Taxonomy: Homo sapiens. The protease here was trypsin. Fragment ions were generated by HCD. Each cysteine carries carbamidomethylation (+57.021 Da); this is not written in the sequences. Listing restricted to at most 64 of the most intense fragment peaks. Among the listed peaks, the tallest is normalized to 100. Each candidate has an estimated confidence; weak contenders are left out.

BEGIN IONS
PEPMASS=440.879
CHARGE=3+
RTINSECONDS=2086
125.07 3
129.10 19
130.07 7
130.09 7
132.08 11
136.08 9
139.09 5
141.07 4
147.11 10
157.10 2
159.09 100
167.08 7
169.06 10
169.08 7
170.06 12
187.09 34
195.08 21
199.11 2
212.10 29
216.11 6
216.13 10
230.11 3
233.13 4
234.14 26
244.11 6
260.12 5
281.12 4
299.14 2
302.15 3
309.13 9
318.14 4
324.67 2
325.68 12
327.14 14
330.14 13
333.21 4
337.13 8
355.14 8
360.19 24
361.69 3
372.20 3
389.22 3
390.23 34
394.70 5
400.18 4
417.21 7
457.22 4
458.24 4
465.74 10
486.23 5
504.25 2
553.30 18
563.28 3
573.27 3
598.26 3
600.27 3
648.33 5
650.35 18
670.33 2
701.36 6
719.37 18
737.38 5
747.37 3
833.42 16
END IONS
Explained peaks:
147.11 y1
234.14 y2
333.21 y3
390.23 y4
553.30 y5
650.35 y6
325.68 y6 2+
737.38 y7
129.10 y1-H2O
130.09 y1-NH3
216.13 y2-H2O
719.37 y7-H2O
360.19 y7-H2O 2+
833.42 y8-H2O
417.21 y8-H2O 2+
465.74 y9-H2O 2+
169.06 b2-H2O
355.14 b3-H2O
157.10 int. GV
212.10 int. PN
216.11 int. GW-CO
244.11 int. GW
281.12 int. PNS-H2O
299.14 int. PNS
318.14 int. PYG
504.25 int. PYGVS
136.08 Y immonium
159.09 W immonium
Match: EGWPNSPYGVSK, probability 0.99
Intensity explained: 65%
Protein: Carbonyl reductase [NADPH] 3 (CBR3, O75828)
Position in protein: 187-198
Neutral mass: 1319.615 Da
Stretches of unproven order: E1-N5